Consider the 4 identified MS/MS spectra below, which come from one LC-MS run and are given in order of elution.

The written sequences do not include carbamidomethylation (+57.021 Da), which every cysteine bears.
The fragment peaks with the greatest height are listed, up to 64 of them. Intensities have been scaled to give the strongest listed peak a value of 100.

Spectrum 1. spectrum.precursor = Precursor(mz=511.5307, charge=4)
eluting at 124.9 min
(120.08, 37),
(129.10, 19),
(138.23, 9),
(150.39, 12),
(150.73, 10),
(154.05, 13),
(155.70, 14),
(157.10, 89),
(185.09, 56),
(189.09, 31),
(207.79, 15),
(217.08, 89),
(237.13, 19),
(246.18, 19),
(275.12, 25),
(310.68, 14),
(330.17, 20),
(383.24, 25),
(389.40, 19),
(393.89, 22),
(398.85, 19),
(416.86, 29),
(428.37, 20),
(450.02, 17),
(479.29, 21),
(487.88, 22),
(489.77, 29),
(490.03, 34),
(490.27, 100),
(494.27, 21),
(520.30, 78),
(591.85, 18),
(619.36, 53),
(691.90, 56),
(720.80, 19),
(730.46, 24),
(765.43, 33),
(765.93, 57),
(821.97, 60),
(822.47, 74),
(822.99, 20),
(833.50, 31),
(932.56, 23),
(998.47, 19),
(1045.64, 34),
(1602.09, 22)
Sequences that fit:
- SPSELFAQ[Deamidated]HIVTIVHHVK | 99%
Chemical formula: C94H147N25O26
Precursor error: -0.6 ppm
Protein's organism: Homo sapiens
Assignments: 246.18 (y2), 383.24 (y3), 520.30 (y4), 619.36 (y5), 833.50 (y7), 932.56 (y8), 1045.64 (y9), 591.85 (y10++), 691.90 (y12++), 765.43 (y13++), 821.97 (y14++), 489.77 (y17++++), 185.09 (b2), 998.47 (b9), 129.10 (y1-H2O), 157.10 (a2), 189.09 (internal SE-CO), 217.08 (internal SE), 237.13 (internal VH), 275.12 (internal HH), 330.17 (internal SEL), 120.08 (immonium F), 490.03 (y17++++ 13C), 765.93 (y13++ 13C), 822.47 (y14++ 13C)

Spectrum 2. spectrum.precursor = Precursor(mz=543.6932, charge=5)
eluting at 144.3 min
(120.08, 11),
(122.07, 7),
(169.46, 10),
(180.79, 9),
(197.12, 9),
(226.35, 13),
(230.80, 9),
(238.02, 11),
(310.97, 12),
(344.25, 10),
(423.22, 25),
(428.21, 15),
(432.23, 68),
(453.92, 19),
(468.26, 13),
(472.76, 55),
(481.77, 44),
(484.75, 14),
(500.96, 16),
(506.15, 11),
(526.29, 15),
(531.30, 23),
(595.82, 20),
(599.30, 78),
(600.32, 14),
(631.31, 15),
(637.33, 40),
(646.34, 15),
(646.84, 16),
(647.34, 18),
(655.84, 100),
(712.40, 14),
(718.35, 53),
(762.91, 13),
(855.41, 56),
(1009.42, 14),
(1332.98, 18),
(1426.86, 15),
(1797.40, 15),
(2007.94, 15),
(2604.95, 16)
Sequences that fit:
- GRPHLSQSVVETLLTQLHSAQDAAR | 90%
Chemical formula: C115H192N38O38
Precursor error: +1.3 ppm
Protein's organism: Homo sapiens
Assignments: 432.23 (y4), 631.31 (y6), 718.35 (y7), 855.41 (y8), 428.21 (y8++), 484.75 (y9++), 599.30 (y11++), 655.84 (y12++), 712.40 (y13++), 762.91 (y14++), 481.77 (b9++), 531.30 (b10++), 595.82 (b11++), 646.34 (b12++), 646.84 (y12-H2O++), 647.34 (y12-NH3++), 423.22 (b8-H2O++), 472.76 (b9-H2O++), 637.33 (b12-H2O++)

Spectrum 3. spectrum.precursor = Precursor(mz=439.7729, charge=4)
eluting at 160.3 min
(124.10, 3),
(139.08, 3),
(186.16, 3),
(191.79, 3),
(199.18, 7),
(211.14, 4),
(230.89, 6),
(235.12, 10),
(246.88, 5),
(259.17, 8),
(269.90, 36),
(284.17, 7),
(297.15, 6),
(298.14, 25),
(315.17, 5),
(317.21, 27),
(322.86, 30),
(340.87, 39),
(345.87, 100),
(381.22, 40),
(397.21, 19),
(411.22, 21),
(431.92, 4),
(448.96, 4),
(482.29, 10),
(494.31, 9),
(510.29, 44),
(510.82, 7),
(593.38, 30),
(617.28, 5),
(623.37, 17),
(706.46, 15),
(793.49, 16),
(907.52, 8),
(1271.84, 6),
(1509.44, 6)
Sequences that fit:
- IPAEVLILNSIVLPHK | 99%
Chemical formula: C83H142N20O21
Precursor error: -1.9 ppm
Protein's organism: Homo sapiens
Assignments: 284.17 (y2), 381.22 (y3), 494.31 (y4), 593.38 (y5), 706.46 (y6), 793.49 (y7), 907.52 (y8), 510.82 (y9++), 211.14 (b2), 411.22 (b4), 510.29 (b5), 623.37 (b6), 482.29 (a5), 297.15 (internal LNS-H2O), 298.14 (internal PAE), 315.17 (internal LNS), 397.21 (internal PAEV)

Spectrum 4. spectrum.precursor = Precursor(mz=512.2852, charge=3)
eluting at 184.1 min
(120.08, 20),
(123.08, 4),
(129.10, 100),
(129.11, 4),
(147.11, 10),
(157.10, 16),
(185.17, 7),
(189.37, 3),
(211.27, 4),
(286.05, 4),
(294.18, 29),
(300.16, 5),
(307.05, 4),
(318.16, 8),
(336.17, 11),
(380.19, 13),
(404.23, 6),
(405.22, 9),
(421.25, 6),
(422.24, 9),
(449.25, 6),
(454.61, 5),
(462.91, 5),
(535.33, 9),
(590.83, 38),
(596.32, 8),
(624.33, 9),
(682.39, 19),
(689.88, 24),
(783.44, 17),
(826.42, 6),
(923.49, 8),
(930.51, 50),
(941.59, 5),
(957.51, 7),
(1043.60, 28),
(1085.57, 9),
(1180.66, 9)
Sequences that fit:
- [Carbamyl]-IPTHLFTFIQFK | 99%
Chemical formula: C76H111N17O17
Precursor error: -0.4 ppm
Protein's organism: Homo sapiens
Assignments: 147.11 (y1), 294.18 (y2), 422.24 (y3), 535.33 (y4), 682.39 (y5), 783.44 (y6), 930.51 (y7), 1043.60 (y8), 1180.66 (y9), 590.83 (y9++), 689.88 (y11++), 157.10 (b1), 404.23 (y3-H2O), 405.22 (y3-NH3), 129.10 (a1), 318.16 (internal PTH-H2O), 336.17 (internal PTH), 596.32 (internal PTHLF), 120.08 (immonium F)

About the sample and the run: In terms of species, the sample is from Homo sapiens. Sample conditions: run type: fraction series; strain: HEK293; material: cells; dose: 250 µg peptide; fraction: 05. Proteins were proteolysed with trypsin. The data were collected using HCD fragmentation.